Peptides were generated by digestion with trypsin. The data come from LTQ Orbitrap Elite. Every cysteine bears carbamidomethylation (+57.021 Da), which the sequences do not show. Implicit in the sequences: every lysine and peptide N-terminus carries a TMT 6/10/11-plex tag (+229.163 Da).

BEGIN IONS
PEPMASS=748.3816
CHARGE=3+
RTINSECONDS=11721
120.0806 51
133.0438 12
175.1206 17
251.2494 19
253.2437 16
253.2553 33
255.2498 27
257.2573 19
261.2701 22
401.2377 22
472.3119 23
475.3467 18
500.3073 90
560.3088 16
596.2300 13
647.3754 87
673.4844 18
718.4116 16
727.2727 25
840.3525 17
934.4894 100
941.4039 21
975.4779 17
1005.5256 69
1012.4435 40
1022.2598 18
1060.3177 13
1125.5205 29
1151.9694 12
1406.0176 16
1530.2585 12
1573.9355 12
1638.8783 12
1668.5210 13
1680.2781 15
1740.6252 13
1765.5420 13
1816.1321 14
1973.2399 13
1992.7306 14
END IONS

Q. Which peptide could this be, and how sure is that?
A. GNVFATDAILATLMCCTR, very high

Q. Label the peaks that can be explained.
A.
  120.0806 immonium F
  133.0438 immonium C(cam)
  175.1206 y1
  401.2377 b2
  472.3119 a3
  500.3073 b3
  596.2300 y4
  647.3754 b4
  718.4116 b5
  727.2727 y5
  840.3525 y6
  934.4894 b7
  941.4039 y7
  1005.5256 b8
  1012.4435 y8
  1125.5205 y9

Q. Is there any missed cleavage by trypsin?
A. None.

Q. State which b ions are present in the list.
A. b2, b3, b4, b5, b7 and b8.